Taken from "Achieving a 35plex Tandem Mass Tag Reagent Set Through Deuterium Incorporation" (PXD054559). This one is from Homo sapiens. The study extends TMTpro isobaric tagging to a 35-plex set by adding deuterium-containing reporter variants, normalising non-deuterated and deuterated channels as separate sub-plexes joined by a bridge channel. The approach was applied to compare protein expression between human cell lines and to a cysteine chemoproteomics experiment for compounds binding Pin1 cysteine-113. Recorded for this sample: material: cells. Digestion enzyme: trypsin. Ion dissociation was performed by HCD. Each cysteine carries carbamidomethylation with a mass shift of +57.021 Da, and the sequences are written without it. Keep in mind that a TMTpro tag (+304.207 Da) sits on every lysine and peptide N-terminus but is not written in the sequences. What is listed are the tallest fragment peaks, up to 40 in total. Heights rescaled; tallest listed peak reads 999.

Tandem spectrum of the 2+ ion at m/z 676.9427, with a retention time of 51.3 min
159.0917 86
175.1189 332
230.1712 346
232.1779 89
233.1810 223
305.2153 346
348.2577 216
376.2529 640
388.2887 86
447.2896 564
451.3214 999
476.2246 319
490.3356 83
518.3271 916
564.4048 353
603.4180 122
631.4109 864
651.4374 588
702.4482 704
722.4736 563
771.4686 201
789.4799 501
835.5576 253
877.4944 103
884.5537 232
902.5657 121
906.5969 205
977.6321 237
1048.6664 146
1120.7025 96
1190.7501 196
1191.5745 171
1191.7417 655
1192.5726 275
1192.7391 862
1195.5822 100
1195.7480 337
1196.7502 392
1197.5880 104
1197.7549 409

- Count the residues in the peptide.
  8 residues long.

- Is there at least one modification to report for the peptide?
  No, none to report.

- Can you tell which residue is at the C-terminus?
  It is lysine (K).

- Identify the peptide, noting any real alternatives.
  AAALASLK - high

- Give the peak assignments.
  451.3214 y1
564.4048 y2
651.4374 y3
722.4736 y4
835.5576 y5
906.5969 y6
977.6321 y7
376.2529 b1
447.2896 b2
518.3271 b3
631.4109 b4
702.4482 b5
789.4799 b6
902.5657 b7
771.4686 b6-H2O
884.5537 b7-H2O
348.2577 a1
490.3356 a3
603.4180 a4
305.2153 tag ion

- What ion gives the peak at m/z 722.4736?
  m/z 722.4736 is y4: the last 4 residues (ASLK), charge 1+.